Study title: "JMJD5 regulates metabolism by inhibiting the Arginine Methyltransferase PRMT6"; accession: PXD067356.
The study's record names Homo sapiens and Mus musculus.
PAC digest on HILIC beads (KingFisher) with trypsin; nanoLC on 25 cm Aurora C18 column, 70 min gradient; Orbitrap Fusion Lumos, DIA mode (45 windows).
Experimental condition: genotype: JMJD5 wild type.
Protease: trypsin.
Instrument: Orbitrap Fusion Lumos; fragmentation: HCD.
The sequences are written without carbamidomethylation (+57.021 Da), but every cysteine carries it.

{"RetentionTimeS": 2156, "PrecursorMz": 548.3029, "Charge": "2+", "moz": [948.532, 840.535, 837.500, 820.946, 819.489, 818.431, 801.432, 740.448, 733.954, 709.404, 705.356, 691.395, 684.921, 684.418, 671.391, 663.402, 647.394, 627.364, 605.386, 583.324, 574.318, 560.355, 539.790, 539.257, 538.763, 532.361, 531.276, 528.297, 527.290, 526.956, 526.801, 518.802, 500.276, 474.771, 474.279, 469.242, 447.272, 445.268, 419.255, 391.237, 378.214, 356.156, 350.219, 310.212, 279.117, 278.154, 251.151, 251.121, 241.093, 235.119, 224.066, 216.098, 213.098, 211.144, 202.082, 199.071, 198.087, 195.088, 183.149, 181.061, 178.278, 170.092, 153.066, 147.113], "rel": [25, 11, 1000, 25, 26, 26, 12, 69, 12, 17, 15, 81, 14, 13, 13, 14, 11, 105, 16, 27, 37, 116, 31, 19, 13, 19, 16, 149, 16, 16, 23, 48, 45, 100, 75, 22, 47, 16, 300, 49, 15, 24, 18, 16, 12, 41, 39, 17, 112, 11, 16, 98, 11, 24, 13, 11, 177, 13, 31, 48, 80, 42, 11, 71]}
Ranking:
1) (carb)-SQPLVHLMK (confidence 90%)
Elemental formula: C48H82N14O13S | Calculated mass: 1094.5907 Da | Precursor error: +0.5 ppm | Intensity explained: 68% | Bond coverage: 7 of 8 | Neutral mass: 1094.591 Da | Order not shown by the fragments: S1-Q2
Fragment ions:
ion	m/z
y1	147.113
y2	278.154
y3	391.237
y4	528.297
y5	627.364
y6	740.448
y7	837.500
y7^2+	419.255
b3	356.156
b4	469.242
y8-NH3	948.532
y8-NH3^2+	474.771
b2-H2O	241.093
b7-NH3	801.432
precursor-NH3^2+	539.790
internal PL-CO	183.149
internal PL	211.144
internal HL	251.151
internal PLV	310.212
internal LVH	350.219
internal PLVH	447.272
internal PLVHL	560.355
internal PLVHLM	691.395